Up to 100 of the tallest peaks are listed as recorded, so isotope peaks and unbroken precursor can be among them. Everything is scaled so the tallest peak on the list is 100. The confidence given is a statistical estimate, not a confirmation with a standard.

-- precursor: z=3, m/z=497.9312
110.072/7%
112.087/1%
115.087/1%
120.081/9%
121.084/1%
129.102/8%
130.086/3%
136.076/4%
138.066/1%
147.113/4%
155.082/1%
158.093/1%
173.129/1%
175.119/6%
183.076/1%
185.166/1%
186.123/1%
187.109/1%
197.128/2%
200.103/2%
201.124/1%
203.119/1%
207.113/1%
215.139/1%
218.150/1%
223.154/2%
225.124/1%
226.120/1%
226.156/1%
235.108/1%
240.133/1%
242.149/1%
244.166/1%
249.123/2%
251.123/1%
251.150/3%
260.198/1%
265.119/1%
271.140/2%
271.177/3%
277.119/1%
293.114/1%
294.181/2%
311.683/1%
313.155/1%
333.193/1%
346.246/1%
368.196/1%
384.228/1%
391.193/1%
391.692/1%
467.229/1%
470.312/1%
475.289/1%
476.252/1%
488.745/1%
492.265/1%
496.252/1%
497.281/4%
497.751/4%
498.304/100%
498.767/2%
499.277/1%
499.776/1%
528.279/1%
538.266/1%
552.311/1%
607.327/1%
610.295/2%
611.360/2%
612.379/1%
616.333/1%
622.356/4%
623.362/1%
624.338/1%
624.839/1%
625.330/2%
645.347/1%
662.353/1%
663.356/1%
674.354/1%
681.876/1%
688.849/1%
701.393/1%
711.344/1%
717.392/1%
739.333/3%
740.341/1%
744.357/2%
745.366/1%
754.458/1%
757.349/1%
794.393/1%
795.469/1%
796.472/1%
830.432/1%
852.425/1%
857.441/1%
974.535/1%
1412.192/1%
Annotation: 112.087 is imm(R-NH3), 120.081 is imm(F), 121.084 is imm(F) M+1, 129.102 is y1-H2O, 130.086 is y1-NH3, 147.113 is y1, 201.124 is y2-NH3, 215.139 is a2, 218.150 is y2, 225.124 is b2-H2O, 249.123 is b4-NH3++, 311.683 is y5++, 346.246 is y3, 475.289 is y4, 476.252 is int(FEKA), 496.252 is b4-H2O, 610.295 is b5-H2O, 616.333 is y10-H2O++, 622.356 is y5, 623.362 is y5 M+1, 625.330 is y10++, 681.876 is y11++, 739.333 is b6-H2O, 740.341 is b6-H2O M+1, 757.349 is b6, 852.425 is b7-H2O
Top hit: ELDRNELFEKAK
Estimated confidence: high, 99%
Monoisotopic mass: 1490.7729 Da; Error: -0.8 ppm; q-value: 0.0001; Species: Homo sapiens; Neutral mass: 1490.772 Da; Order not shown by the fragments: D3-E6
Likely co-fragmented peptide: HLTDAYFK, 2+, precursor 497.75. Ions: 251.150 is b2, 294.181 is y2, 467.229 is b4, 528.279 is y4, 538.266 is b5, 744.357 is y6, 857.441 is y7

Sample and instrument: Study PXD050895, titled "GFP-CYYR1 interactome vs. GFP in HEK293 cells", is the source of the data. Organism(s): Homo sapiens. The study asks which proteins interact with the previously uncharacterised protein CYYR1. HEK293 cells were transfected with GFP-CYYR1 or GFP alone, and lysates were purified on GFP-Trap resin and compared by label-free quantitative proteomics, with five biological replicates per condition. Sample details: strain: HEK293; material: cell lysate; extract: GFP-Trap affinity pull-down. Digested with trypsin. Fragmentation was carried out by HCD, with Q Exactive HF-X as the instrument.